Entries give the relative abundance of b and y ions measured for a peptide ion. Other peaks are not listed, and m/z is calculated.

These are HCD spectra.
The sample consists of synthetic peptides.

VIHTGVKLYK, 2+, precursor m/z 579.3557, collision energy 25
147.1128 5 y1
350.2187 19 b3
451.2664 5 b4
473.2794 100 y8^2+
529.8215 10 y9^2+
707.4450 10 y6
808.4927 24 y7
945.5516 14 y8
1011.5986 5 b9

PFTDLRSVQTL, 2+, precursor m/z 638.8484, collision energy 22
233.1496 43 y2
245.1284 46 b2
346.1761 13 b3
361.2082 14 y3
461.2031 18 b4
522.7773 81 b9^2+
573.3011 100 b10^2+
703.4097 7 y6
730.3882 9 b6
816.4938 16 y7
916.4887 24 b8
931.5208 13 y8
1032.5684 56 y9
1044.5472 32 b9
1179.6368 12 y10

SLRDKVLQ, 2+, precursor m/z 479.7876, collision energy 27
147.0764 87 y1
260.1605 38 y2
350.2110 7 b6^2+
357.2245 7 b3
406.7531 28 b7^2+
472.2514 4 b4
600.3464 24 b5
699.4148 56 b6
812.4988 100 b7

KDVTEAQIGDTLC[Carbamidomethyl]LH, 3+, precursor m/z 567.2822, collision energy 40
156.0768 100 y1
215.0994 2 y3^2+
244.1292 9 b2
269.1608 26 y2
322.6661 2 b6^2+
343.1976 11 b3
429.1915 32 y3
444.2453 6 b4
542.2755 12 y4
573.2878 32 b5
643.3232 13 y5
644.3250 27 b6
758.3502 7 y6
772.3835 23 b7
815.3716 23 y7
928.4557 4 y8

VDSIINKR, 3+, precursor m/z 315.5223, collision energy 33
175.1190 55 y1
215.1026 4 b2
265.6741 4 y4^2+
302.1347 3 b3
303.2139 12 y2
322.2161 4 y5^2+
365.7321 3 y6^2+
417.2568 49 y3
423.2456 1 y7^2+
530.3409 100 y4
643.4250 22 y5
730.4570 3 y6

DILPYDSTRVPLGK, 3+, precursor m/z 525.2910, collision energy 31
147.1128 2 y1
204.1343 5 y2
229.1183 24 b2
342.2024 2 b3
414.2711 6 y4
429.2638 1 y8^2+
486.7773 2 y9^2+
568.3090 10 y10^2+
616.8353 100 y11^2+
673.3774 34 y12^2+
770.4883 2 y7
857.5203 5 y8
972.5472 12 y9
1135.6106 9 y10

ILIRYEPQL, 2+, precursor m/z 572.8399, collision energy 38
132.1019 12 y1
227.1754 22 b2
260.1605 5 y2
340.2595 3 b3
357.2133 16 y3
394.7369 2 b6^2+
496.3606 20 b4
659.4239 7 b5
788.4665 100 b6
805.4203 10 y6
885.5193 9 b7
918.5043 29 y7
1013.5778 17 b8
1031.5884 11 y8

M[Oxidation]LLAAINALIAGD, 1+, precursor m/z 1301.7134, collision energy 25
445.2479 14 b4
516.2850 39 b5
629.3691 38 b6
743.4120 17 b7
814.4492 77 b8
927.5332 100 b9
1040.6173 50 b10
1111.6544 24 b11
1168.6759 50 b12

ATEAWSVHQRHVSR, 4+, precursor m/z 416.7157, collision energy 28
173.0921 27 b2
175.1190 5 y1
262.1510 2 y2
302.1347 5 b3
307.1705 5 y7^3+
327.6934 4 y5^2+
369.2040 14 y9^3+
391.7226 14 y6^2+
431.2304 28 y10^3+
454.9095 43 y11^3+
460.2521 35 y7^2+
497.9236 17 y12^3+
509.7863 21 y8^2+
531.6062 10 y13^3+
553.3023 100 y9^2+
646.3420 68 y10^2+
681.8605 54 y11^2+
746.3818 4 y12^2+

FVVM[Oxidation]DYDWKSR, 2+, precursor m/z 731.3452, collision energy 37
175.1190 28 y1
247.1441 79 b2
262.1510 23 y2
346.2125 10 b3
390.2459 15 y3
427.7114 10 y6^2+
485.2249 4 y7^2+
493.2479 2 b4
558.7426 16 y8^2+
576.3253 100 y4
608.2748 9 b5
691.3522 38 y5
854.4155 69 y6
969.4424 84 y7
1116.4779 18 y8
1215.5463 11 y9

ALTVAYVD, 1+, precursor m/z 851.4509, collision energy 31
185.1284 39 b2
233.1132 39 y2
286.1761 100 b3
385.2445 51 b4
396.1765 9 y3
456.2816 55 b5
619.3450 31 b6
718.4134 9 b7

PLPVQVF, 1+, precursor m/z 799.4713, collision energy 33
166.0863 28 y1
211.1441 63 b2
265.1547 3 y2
308.1969 37 b3
393.2133 28 y3
407.2653 30 b4
535.3239 44 b5
589.3344 100 y5
634.3923 35 b6
702.4185 14 y6